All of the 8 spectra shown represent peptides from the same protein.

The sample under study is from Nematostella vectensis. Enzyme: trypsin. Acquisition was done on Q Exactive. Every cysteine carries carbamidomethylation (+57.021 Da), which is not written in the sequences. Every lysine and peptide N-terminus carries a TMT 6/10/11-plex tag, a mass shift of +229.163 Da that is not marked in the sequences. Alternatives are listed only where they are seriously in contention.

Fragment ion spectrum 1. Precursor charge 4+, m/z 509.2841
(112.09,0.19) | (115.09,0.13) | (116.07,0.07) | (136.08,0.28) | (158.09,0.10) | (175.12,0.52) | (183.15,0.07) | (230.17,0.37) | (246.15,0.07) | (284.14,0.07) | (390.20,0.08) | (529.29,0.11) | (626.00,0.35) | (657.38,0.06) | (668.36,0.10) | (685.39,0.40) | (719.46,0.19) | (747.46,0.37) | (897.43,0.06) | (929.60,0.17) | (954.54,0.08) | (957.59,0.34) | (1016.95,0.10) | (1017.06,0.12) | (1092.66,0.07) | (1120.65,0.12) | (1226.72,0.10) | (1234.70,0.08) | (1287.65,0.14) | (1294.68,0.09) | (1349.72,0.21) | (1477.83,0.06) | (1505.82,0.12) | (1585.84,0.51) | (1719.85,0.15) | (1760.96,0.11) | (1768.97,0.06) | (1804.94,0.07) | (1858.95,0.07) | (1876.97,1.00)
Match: CKPLYNDRPWAR - 99%
Annotation: 175.12 y1; 1585.84 b9-NH3; 685.39 y5; 230.17 tag ion; 747.46 b2; 957.59 b4; 136.08 imm. Y; 1349.72 b7; 112.09 imm. R-NH3; 719.46 a2; 929.60 a4; 1287.65 y10; 1120.65 b5; 1505.82 b8; 529.29 y4; 158.09 y1-NH3; 668.36 y5-NH3; 390.20 b1; 1234.70 b6; 246.15 y2; 1092.66 a5; 284.14 internal PW; 897.43 y7-NH3; 1477.83 a8

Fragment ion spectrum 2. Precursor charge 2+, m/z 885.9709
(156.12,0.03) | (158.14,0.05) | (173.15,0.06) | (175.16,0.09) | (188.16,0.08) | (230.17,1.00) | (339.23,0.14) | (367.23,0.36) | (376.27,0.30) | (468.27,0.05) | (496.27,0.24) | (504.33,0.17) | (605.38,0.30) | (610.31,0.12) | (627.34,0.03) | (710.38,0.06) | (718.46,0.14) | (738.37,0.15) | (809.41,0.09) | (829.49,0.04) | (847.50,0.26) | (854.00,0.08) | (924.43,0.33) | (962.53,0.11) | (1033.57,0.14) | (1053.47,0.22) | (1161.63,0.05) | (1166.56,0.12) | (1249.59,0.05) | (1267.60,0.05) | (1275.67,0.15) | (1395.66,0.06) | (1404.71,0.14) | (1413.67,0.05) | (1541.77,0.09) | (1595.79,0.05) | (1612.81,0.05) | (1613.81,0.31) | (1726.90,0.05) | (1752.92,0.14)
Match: HENQADEITQK - 99%
Annotation: 230.17 tag ion; 367.23 b1; 924.43 b6; 605.38 y3; 376.27 y1; 847.50 y5; 496.27 b2; 1053.47 b7; 504.33 y2; 738.37 b4; 1275.67 y9; 1404.71 y10; 1033.57 y7; 339.23 a1; 718.46 y4; 610.31 b3; 1166.56 b8; 962.53 y6; 809.41 b5; 710.38 a4; 1395.66 b10; 468.27 a2; 1161.63 y8; 1249.59 b9-H2O; 1267.60 b9; 829.49 y5-H2O

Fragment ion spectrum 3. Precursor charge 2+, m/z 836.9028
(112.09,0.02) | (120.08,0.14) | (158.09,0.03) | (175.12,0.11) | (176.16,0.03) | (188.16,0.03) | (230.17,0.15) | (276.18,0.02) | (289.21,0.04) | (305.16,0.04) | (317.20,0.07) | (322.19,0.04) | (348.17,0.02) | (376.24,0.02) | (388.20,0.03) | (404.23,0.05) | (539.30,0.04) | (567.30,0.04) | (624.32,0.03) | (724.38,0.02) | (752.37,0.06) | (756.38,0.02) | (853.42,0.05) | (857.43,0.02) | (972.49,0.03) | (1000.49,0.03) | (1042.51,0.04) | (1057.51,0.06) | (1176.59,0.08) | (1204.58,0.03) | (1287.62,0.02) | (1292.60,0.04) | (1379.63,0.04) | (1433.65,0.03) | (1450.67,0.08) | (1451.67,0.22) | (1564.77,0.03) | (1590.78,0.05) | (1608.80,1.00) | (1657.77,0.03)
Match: SSYGQTFGFM[Oxidation]FR - 99%
Annotation: 230.17 tag ion; 120.08 imm. F; 175.12 y1; 1176.59 a9; 317.20 b1; 1057.51 b8; 752.37 b5; 853.42 b6; 404.23 b2; 1292.60 y11-CH4SO; 305.16 y2-NH3; 289.21 a1; 1042.51 y9-CH4SO; 322.19 y2; 539.30 a3; 567.30 b3; 158.09 y1-NH3; 1000.49 b7; 1204.58 b9; 624.32 b4; 972.49 a7; 376.24 a2; 724.38 a5; 112.09 imm. R-NH3; 756.38 y6-CH4SO; 857.43 y7-CH4SO; 1287.62 b10-CH4SO

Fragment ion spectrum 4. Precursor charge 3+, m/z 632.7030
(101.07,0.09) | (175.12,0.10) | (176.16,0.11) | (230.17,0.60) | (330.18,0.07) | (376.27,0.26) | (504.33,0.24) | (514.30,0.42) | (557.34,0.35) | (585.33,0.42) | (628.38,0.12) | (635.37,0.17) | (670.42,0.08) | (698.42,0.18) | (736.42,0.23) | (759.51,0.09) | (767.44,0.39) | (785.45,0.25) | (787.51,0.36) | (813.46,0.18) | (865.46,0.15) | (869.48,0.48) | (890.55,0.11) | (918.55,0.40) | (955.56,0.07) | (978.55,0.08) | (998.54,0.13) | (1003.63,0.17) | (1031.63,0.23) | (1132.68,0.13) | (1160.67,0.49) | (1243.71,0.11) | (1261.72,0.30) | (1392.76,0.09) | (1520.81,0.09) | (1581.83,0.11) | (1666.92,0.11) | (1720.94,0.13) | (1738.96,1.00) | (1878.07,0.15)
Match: AKEMLETMQK - 99%
Annotation: 230.17 tag ion; 1160.67 b6; 918.55 b4; 787.51 b3; 1261.72 b7; 376.27 y1; 504.33 y2; 1031.63 b5; 736.42 y4; 635.37 y3; 1003.63 a5; 865.46 y5; 1132.68 a6; 890.55 a4; 1243.71 b7-H2O; 759.51 a3; 1392.76 b8; 101.07 imm. Q; 1520.81 b9; 978.55 y6

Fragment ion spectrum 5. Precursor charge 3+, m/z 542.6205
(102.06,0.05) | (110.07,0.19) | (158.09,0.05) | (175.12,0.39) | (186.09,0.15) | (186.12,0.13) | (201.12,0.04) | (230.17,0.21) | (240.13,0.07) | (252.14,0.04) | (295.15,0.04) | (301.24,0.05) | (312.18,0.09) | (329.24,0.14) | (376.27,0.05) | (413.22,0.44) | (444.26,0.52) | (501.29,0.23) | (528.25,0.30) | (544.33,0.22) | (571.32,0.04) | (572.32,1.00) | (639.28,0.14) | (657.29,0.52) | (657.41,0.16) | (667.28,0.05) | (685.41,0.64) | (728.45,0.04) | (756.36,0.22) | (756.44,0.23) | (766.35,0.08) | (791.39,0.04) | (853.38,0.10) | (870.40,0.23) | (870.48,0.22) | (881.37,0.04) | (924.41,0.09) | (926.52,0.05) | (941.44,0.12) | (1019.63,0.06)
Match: VDGALANVEDTHR - 99%
Annotation: 572.32 b4; 685.41 b5; 444.26 b2; 657.29 y5; 413.22 y3; 175.12 y1; 528.25 y4; 756.44 b6; 870.40 y7; 501.29 b3; 870.48 b7; 756.36 y6; 544.33 a4; 230.17 tag ion; 110.07 imm. H; 657.41 a5; 186.09 internal AN; 329.24 b1; 639.28 y5-H2O; 941.44 y8; 853.38 y7-NH3; 312.18 y2; 924.41 y8-NH3; 301.24 a1; 158.09 y1-NH3; 102.06 imm. E; 295.15 y2-NH3; 728.45 a6

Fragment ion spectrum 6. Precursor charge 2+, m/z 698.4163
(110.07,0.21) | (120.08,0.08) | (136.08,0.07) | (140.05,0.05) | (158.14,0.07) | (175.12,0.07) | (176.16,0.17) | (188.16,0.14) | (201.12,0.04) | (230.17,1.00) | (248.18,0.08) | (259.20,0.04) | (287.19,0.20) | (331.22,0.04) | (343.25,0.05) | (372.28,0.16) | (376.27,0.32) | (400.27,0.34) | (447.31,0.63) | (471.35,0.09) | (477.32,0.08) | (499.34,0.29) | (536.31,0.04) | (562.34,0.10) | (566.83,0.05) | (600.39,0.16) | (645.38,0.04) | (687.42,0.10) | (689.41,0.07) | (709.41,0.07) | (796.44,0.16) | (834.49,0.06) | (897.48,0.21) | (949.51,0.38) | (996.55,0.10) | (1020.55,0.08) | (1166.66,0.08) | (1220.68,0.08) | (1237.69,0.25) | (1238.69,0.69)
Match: GLVTSFDAK - 99%
Annotation: 230.17 tag ion; 447.31 y2; 949.51 b7; 400.27 b2; 376.27 y1; 499.34 b3; 897.48 y6; 287.19 b1; 796.44 y5; 600.39 b4; 372.28 a2; 562.34 y3; 687.42 b5; 996.55 y7; 471.35 a3; 1020.55 b8; 120.08 imm. F; 709.41 y4; 689.41 precursor-H2O²⁺; 834.49 b6; 201.12 internal VT; 259.20 a1

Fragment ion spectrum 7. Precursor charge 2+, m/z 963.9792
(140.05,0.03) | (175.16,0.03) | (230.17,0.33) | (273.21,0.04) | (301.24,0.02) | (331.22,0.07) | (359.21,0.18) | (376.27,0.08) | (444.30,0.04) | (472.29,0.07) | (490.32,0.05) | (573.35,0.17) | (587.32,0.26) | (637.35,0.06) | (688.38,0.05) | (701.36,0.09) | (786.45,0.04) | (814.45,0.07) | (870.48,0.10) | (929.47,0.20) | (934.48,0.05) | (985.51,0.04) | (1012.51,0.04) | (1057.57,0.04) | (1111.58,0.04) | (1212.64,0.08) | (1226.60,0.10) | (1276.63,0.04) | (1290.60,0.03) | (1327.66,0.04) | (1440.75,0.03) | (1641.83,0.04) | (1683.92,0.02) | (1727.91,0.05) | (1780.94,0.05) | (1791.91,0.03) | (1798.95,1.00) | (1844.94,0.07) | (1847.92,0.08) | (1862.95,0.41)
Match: EIDNLDM[Oxidation]VDM[Oxidation]NK - 99%
Annotation: 230.17 tag ion; 587.32 b3; 929.47 b6; 359.21 b1; 573.35 y3-CH4SO; 1226.60 b9-CH4SO; 701.36 b4; 376.27 y1; 472.29 b2; 814.45 b5; 331.22 a1; 637.35 y3; 490.32 y2; 688.38 y4-CH4SO; 934.48 y6-CH4SO; 444.30 a2; 1012.51 b7-CH4SO; 1276.63 y9-CH4SO; 786.45 a5; 1111.58 b8-CH4SO; 1290.60 b9

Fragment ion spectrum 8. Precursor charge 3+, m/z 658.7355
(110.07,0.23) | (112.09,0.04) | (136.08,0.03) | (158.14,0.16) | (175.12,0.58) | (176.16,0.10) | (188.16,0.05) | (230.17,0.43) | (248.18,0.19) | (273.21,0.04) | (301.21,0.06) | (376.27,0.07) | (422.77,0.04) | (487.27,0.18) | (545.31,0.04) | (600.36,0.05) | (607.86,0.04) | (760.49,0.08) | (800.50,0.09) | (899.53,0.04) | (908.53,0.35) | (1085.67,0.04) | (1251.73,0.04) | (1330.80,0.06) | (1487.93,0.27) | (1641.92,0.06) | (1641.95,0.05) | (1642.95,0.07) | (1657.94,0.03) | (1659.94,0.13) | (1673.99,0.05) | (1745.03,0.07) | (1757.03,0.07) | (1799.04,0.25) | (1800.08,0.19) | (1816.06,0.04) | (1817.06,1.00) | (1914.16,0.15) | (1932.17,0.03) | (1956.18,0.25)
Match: AADKLQELKDR - 99%
Annotation: 175.12 y1; 230.17 tag ion; 1487.93 y8; 1800.08 b10; 487.27 b3; 760.49 y4; 301.21 b1; 1673.99 y10; 273.21 a1; 422.77 b4²⁺; 112.09 imm. R-NH3; 1085.67 b6; 607.86 b7²⁺

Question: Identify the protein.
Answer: Laminin subunit gamma-1 (NEMVEDRAFT_v1g119462, A7SIF3).